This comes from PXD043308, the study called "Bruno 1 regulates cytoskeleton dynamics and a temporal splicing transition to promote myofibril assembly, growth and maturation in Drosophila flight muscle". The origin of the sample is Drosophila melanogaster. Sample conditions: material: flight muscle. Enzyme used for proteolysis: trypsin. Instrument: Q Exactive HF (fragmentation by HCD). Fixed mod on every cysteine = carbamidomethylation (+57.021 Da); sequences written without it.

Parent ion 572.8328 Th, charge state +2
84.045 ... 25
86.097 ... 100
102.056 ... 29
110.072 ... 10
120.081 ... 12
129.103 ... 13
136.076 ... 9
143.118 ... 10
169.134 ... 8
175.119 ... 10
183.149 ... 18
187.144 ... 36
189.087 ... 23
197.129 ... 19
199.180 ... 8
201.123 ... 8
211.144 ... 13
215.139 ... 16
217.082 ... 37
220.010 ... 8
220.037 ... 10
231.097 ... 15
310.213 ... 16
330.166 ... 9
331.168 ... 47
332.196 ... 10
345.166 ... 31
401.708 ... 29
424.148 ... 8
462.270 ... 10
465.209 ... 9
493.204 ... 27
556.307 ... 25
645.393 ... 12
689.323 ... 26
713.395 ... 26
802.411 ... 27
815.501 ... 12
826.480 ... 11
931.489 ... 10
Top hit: SELGITVLNKA
Reliability: 90%
Also possible: none
Molecular formula: C50H89N13O17
Precursor error: +1.0 ppm
Matched intensity: 34%
Residues the ladder does not order: S1-E2, G4-I5, T6-L8, N9-A11
Peak assignments:
84.045 ... 25 (imm. E-H2O)
86.097 ... 100 (imm. L/I)
102.056 ... 29 (imm. E)
110.072 ... 10 (n/a)
120.081 ... 12 (n/a)
129.103 ... 13 (n/a)
136.076 ... 9 (n/a)
143.118 ... 10 (n/a)
169.134 ... 8 (n/a)
175.119 ... 10 (n/a)
183.149 ... 18 (n/a)
187.144 ... 36 (n/a)
189.087 ... 23 (a2)
197.129 ... 19 (n/a)
199.180 ... 8 (n/a)
201.123 ... 8 (y2-NH3)
211.144 ... 13 (n/a)
215.139 ... 16 (n/a)
217.082 ... 37 (b2)
220.010 ... 8 (n/a)
220.037 ... 10 (n/a)
231.097 ... 15 (n/a)
310.213 ... 16 (n/a)
330.166 ... 9 (b3)
331.168 ... 47 (n/a)
332.196 ... 10 (y3)
345.166 ... 31 (n/a)
401.708 ... 29 (n/a)
424.148 ... 8 (n/a)
462.270 ... 10 (n/a)
465.209 ... 9 (n/a)
493.204 ... 27 (n/a)
556.307 ... 25 (n/a)
645.393 ... 12 (y6)
689.323 ... 26 (n/a)
713.395 ... 26 (n/a)
802.411 ... 27 (n/a)
815.501 ... 12 (y8)
826.480 ... 11 (n/a)
931.489 ... 10 (n/a)